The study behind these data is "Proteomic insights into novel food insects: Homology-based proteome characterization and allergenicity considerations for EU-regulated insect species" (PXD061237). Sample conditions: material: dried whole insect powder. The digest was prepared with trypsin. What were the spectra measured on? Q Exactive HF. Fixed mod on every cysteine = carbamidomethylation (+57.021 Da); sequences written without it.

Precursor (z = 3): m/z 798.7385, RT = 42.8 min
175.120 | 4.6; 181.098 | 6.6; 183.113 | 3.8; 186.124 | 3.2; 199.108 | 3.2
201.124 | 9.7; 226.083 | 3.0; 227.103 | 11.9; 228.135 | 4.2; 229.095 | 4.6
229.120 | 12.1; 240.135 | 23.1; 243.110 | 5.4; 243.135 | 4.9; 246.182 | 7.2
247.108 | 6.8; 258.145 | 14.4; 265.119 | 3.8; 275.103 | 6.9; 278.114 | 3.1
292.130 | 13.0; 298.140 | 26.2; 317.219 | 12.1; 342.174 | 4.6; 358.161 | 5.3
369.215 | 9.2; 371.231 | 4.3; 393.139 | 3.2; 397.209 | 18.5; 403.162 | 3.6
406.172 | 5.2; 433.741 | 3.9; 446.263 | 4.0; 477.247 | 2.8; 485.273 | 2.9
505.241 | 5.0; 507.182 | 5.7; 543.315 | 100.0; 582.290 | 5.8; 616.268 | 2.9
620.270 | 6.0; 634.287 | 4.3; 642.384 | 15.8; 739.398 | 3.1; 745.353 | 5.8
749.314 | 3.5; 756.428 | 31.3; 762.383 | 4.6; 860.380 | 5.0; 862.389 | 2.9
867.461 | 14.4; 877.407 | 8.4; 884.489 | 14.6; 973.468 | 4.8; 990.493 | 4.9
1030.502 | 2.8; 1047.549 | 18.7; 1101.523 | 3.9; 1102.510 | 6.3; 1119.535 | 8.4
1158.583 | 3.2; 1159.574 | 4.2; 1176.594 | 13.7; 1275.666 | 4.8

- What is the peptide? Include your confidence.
  ASVLNNYDLEVEYQNVPEAVK (confident)

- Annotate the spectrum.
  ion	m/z
int PE-CO	199.11
int DL-CO	201.12
int PE	227.10
int LN	228.14
int NN	229.10
int DL	229.12
b3-H2O	240.14
int QN	243.11
int LE	243.14
y2	246.18
b3	258.15
int NY	278.11
int YQ	292.13
int PEA	298.14
y3	317.22
int DLE	358.16
b4	371.23
int NYD	393.14
int VPEA	397.21
int YQN	406.17
y8-H2O++	433.74
y4	446.26
b5	485.27
int LNNY	505.24
int NNYD	507.18
y5	543.32
b6-NH3	582.29
y6	642.38
y7-NH3	739.40
b7-NH3	745.35
y7	756.43
b7	762.38
b8-NH3	860.38
y8-NH3	867.46
b8	877.41
y8	884.49
b9-NH3	973.47
b9	990.49
y9	1047.55
b10-H2O	1101.52
b10-NH3	1102.51
b10	1119.54
y10-H2O	1158.58
y10-NH3	1159.57
y10	1176.59
y11	1275.67